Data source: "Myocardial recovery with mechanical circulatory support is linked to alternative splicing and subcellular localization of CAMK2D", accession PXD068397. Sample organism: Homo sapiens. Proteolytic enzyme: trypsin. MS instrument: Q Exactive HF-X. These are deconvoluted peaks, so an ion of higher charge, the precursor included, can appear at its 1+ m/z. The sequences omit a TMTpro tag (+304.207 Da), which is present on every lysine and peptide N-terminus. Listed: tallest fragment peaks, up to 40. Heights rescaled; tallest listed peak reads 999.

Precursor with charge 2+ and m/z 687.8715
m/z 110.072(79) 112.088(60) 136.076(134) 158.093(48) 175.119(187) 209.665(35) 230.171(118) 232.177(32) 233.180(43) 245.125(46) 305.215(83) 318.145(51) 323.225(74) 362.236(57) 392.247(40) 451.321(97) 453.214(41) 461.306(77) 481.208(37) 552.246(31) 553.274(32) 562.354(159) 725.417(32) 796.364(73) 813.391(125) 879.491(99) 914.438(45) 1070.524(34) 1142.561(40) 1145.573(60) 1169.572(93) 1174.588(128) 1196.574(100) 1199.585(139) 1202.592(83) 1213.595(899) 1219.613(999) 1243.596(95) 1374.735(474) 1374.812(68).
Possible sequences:
1. GVTPYGYASR [99%]
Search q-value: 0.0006; Protein's organism: Homo sapiens; Neutral mass: 1373.728 Da
What each peak is: y1 at 175.119 | y5 at 553.274 | y7 at 813.391 | y8 at 914.438 | b1 at 362.236 | b2 at 461.306 | b3 at 562.354 | b6 at 879.491 | y1-NH3 at 158.093 | y2-NH3 at 245.125 | y7-NH3 at 796.364 | precursor at 1374.735 | internal-PYG at 318.145 | internal-PYGY at 481.208 | internal-PYGYA at 552.246 | imm. R-NH3 at 112.088 | imm. Y at 136.076 | whole tag at 305.215